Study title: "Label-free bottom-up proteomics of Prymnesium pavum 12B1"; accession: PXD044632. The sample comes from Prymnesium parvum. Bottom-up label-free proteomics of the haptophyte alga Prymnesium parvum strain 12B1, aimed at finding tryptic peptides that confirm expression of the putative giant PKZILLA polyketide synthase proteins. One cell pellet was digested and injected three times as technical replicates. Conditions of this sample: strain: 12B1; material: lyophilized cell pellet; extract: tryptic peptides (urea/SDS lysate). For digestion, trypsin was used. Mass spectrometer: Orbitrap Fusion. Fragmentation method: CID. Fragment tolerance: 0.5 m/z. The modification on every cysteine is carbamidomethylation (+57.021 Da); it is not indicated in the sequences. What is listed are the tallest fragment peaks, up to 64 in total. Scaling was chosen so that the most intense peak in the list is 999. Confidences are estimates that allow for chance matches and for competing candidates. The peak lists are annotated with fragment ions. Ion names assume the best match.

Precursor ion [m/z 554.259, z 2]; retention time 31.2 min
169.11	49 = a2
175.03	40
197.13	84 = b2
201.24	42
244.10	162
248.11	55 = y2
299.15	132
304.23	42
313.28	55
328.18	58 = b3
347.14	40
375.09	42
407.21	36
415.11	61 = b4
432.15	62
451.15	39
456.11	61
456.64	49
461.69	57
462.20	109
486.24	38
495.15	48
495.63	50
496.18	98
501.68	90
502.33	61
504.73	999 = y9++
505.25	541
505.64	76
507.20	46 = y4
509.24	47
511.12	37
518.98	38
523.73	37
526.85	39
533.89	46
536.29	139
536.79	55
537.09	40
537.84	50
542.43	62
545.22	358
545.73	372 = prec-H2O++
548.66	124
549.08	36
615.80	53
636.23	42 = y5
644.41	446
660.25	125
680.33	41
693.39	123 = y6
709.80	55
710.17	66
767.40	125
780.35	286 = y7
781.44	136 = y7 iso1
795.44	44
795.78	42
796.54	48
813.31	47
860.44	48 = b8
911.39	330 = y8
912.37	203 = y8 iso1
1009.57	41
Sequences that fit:
#1 VPMSGEQMTK: 0.99
PTMs: none
Monoisotopic mass: 1106.5100 Da
Backbone bonds with an ion: 7 of 9
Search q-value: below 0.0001
Organism: Prymnesium parvum
Precursor neutral mass: 1106.503 Da
Residues whose order the peaks leave open: Q7-M8, T9-K10